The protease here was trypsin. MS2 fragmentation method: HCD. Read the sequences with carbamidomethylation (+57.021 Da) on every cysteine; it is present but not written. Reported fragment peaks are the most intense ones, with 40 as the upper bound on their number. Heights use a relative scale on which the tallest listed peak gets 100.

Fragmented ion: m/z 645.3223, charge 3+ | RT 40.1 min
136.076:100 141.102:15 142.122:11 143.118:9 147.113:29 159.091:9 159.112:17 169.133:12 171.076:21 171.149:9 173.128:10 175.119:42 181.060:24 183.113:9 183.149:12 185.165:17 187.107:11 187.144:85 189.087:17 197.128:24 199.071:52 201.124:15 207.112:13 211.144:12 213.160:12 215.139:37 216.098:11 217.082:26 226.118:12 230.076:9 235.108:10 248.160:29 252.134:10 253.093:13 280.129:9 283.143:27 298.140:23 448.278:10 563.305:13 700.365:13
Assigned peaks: y1 +K (147.113), y2 +T (248.160), y4 +TV (448.278), y5 +D (563.305), y6 +H (700.365), b2 +ES (217.082), b2-H2O (199.071), b3-H2O (298.140), a2 (189.087)
Ranking: {"ESVLTLDNTNFHDTVTK": "fairly confident, 90%"}
Theoretical neutral mass: 1932.9429 Da | Precursor mass error: +1.1 ppm | Explained intensity: 25% | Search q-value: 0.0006 | Measured neutral mass: 1932.945 Da | Stretches of unproven order: E1-S2, V3-F11, T14-V15